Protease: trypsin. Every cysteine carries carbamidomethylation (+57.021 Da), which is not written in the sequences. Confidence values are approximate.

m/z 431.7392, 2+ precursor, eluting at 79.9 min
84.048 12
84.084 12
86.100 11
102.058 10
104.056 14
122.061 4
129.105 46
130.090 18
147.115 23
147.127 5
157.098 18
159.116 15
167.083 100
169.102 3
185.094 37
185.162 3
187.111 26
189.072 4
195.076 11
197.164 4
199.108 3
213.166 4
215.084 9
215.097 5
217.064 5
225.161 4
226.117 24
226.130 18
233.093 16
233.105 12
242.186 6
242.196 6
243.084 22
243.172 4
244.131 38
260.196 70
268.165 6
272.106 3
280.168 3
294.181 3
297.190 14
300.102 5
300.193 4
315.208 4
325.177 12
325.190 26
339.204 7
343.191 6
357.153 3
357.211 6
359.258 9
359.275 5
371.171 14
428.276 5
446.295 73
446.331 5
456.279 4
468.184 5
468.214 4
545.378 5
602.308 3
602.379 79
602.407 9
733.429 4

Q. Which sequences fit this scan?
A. EMGVSVLK, 0.99

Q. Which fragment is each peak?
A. 147.115 -> y1; 260.196 -> y2; 359.258 -> y3; 446.295 -> y4; 602.379 -> y6; 733.429 -> y7; 242.186 -> y2-H2O; 243.172 -> y2-NH3; 243.084 -> b2-H2O; 300.102 -> b3-H2O; 233.093 -> a2; 300.193 -> SVL internal